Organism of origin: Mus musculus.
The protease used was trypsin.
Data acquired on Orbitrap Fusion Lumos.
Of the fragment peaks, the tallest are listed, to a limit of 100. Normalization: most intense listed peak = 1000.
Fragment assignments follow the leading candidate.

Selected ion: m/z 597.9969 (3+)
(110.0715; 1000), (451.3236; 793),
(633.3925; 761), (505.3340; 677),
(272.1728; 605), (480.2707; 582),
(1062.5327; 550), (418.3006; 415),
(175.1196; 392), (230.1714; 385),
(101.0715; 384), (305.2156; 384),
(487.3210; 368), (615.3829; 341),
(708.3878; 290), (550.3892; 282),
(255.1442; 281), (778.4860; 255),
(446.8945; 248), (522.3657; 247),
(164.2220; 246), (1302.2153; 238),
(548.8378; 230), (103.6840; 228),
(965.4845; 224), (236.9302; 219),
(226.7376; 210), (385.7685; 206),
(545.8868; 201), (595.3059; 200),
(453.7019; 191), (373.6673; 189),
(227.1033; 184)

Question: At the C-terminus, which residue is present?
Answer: R (arginine).

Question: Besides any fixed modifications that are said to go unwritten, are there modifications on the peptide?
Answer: Yes. Reportable: a TMTpro tag on the N-terminus.

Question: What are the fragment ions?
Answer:
y1 +R	175.1196
y2 +P	272.1728
y4 +AH	480.2707
y6 +LD	708.3878
y8 +EQ	965.4845
y9 +P	1062.5327
b1 +[TMTpro]-L	418.3006
b2 +S	505.3340
b3 +Q	633.3925
y2-NH3	255.1442
b2-H2O	487.3210
b3-H2O	615.3829
int(PE)	227.1033
imm(Q)	101.0715
imm(H)	110.0715
intact tag	305.2156

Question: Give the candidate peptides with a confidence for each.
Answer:
#1 [TMTpro]-LSQPPEQLDAHPR (0.99)